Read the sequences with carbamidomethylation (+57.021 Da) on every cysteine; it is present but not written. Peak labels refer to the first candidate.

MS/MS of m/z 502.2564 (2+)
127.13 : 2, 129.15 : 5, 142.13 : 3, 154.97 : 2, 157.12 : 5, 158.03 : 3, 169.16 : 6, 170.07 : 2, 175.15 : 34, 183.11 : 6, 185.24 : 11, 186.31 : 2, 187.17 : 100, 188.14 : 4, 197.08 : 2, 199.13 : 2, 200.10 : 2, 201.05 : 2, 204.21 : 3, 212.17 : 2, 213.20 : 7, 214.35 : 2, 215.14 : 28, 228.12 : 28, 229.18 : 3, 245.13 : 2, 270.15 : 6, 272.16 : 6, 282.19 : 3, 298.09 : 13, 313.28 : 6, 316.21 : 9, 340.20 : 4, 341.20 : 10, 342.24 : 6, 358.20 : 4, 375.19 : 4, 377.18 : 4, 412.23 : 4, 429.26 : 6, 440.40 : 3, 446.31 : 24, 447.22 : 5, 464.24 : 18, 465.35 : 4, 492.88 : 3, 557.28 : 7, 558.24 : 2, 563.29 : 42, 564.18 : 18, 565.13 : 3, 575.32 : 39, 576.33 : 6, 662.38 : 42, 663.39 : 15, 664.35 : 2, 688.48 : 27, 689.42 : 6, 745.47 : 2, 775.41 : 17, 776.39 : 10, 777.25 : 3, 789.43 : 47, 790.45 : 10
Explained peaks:
y1 +R: 175.15
y3 +AE: 375.19
y4 +A: 446.31
y5 +E: 575.32
y6 +L: 688.48
y7 +T: 789.43
b2 +DV: 215.14
b3 +T: 316.21
y1-18: 157.12
y3-17: 358.20
y5-18: 557.28
b2-18: 197.08
b3-18: 298.09
a2: 187.17
y4 iso1: 447.22
y5 iso1: 576.33
y6 iso1: 689.42
y7 iso1: 790.45
Proposed sequence: DVTLEAAER
Match confidence: near certain, 99%
Modified residues: none; Calculated mass: 1002.4982 Da; Precursor mass error: +0.1 ppm; Matched intensity: 52%; Protein: 3-hydroxyacyl-CoA dehydrogenase (MSMEG_5720, A0R465); Location: 355-363; Taxon: Mycolicibacterium smegmatis; Neutral mass: 1002.498 Da; Order taken from the database: D1-V2, A7-E8

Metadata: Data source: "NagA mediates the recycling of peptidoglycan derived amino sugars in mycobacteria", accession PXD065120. The sample originates from Mycolicibacterium smegmatis. The sample: material: whole cells; medium: Middlebrook 7H9; time: mid-exponential phase (OD600 0.8); genotype: wild type. The sample was digested using trypsin. Spectra were acquired on Orbitrap Fusion. Low-resolution MS/MS; allow 0.5 m/z on fragment masses.